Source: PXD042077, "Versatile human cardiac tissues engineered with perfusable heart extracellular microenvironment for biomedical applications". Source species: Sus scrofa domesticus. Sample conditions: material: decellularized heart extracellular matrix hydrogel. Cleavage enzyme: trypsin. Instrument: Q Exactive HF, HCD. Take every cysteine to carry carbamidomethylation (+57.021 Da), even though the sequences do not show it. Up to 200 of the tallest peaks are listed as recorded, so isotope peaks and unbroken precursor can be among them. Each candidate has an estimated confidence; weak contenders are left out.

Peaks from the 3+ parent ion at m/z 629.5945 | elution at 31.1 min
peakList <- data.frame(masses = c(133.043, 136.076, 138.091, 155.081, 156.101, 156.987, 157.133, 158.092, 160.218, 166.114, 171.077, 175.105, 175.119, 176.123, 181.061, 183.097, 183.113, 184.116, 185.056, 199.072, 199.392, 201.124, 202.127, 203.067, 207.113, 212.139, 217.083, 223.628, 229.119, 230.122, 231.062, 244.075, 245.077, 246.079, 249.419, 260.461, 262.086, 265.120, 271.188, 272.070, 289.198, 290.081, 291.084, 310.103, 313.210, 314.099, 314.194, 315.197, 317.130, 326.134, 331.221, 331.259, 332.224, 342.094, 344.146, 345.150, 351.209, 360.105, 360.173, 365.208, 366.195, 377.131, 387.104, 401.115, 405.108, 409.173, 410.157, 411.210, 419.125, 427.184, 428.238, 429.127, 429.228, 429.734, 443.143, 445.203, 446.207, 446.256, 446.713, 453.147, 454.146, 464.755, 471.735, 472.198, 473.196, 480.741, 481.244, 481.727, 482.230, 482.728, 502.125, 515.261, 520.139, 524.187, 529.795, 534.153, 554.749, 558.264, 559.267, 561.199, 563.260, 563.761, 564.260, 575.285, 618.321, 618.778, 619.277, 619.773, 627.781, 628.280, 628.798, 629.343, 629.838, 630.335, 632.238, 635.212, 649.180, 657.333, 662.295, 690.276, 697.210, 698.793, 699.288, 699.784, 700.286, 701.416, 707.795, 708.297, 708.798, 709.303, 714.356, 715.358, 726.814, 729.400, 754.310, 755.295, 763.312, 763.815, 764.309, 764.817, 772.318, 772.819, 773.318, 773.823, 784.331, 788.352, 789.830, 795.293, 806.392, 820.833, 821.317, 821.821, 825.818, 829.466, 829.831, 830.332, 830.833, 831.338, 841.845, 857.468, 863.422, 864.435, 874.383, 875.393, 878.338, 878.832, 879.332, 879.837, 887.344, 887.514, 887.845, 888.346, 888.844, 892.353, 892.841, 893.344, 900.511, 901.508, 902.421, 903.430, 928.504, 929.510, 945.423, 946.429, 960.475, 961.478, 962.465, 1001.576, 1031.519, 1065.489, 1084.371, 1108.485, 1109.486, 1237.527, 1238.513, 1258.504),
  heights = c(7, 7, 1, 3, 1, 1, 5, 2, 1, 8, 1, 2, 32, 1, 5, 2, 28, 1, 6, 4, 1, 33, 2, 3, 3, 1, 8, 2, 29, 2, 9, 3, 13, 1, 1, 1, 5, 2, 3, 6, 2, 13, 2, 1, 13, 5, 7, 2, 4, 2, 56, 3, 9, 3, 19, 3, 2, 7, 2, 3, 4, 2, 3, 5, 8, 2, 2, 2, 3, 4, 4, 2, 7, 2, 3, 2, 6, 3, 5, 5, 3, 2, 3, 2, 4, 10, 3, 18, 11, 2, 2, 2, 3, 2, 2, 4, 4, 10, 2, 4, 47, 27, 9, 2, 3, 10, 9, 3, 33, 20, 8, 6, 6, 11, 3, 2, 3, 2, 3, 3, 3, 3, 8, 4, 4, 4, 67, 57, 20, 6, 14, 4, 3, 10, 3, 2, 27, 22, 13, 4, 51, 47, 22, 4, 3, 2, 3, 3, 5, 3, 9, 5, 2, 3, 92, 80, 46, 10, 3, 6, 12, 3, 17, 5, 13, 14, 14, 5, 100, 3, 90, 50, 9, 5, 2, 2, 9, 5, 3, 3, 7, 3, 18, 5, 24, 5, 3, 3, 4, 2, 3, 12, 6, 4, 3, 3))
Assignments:
y1 +R	175.119
y2 +R	331.221
y2++	166.114
y3++ +D	223.628
y4 +E	575.285
y6++ +GV	366.195
y7++ +C	446.207
y8++ +A	481.727
y9++ +Y	563.260
y10++ +E	627.781
y11++ +C	707.795
y12++ +E	772.318
y13++ +D	829.831
y14++ +D	887.344
b2 +LD	229.119
b3 +D	344.146
y1-NH3	158.092
y2-H2O	313.210
y2-NH3	314.194
y3-H2O	428.238
y4-NH3	558.264
y5-NH3	657.333
y6-NH3	714.356
y7-NH3	874.383
y8-NH3	945.423
y9-NH3	1108.485
y9-NH3++	554.749
y10-NH3	1237.527
y10-H2O++	618.778
y11-H2O++	698.793
y11-NH3++	699.288
y12-H2O++	763.312
y13-H2O++	820.833
y13-NH3++	821.317
y14-H2O++	878.338
b3-H2O	326.134
a2	201.124
DD-CO internal	203.067
DE-CO internal	217.083
DD internal	231.062
DE internal	245.077
EC-CO internal	262.086
EC-H2O internal	272.070
EC internal	290.081
CGV internal	317.130
DDE-H2O internal	342.094
DDE internal	360.105
ECE-H2O internal	401.115
DEC internal	405.108
ECE internal	419.125
CEY internal	453.147
DDEC internal	520.139
DECE internal	534.153
imm. C(cam)	133.043
imm. Y	136.076
y1 M+1	176.123
a2 M+1	202.127
b2 M+1	230.122
DE internal M+1	246.079
EC internal M+1	291.084
y2-NH3 M+1	315.197
y2 M+1	332.224
b3 M+1	345.150
y7++ M+1	446.713
CEY internal M+1	454.146
y8++ M+1	482.230
y8++ M+2	482.728
y4-NH3 M+1	559.267
y9++ M+1	563.761
y9++ M+2	564.260
y10-H2O++ M+1	619.277
y10-H2O++ M+2	619.773
y10++ M+1	628.280
y11-NH3++ M+1	699.784
y11-NH3++ M+2	700.286
y11++ M+1	708.297
y11++ M+2	708.798
y11++ M+3	709.303
y6-NH3 M+1	715.358
y12-H2O++ M+1	763.815
y12++ M+1	772.819
y12++ M+2	773.318
y12++ M+3	773.823
y13-NH3++ M+1	821.821
y13++ M+1	830.332
y13++ M+2	830.833
y13++ M+3	831.338
y7-NH3 M+1	875.393
y14-H2O++ M+1	878.832
y14-H2O++ M+2	879.332
y14-H2O++ M+3	879.837
y14++ M+1	887.845
y14++ M+2	888.346
y14++ M+3	888.844
y8-NH3 M+1	946.429
y9-NH3 M+1	1109.486
Suggested sequence: LDDECEYACGVEDRR (prob. 99%)
PTMs: only the fixed ones
Elemental formula: C74H115N23O31S2
Precursor error: +2.4 ppm
Intensity explained: 79%
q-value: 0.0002
Probably co-isolated: TARPFGVQAPGSTSQVER, charge 3, m/z 630.00; its peaks: y5 618.321, b6 630.335, b7 729.400, b8 857.468, y8 863.422, b9 928.504, y9 960.475, y10 1031.519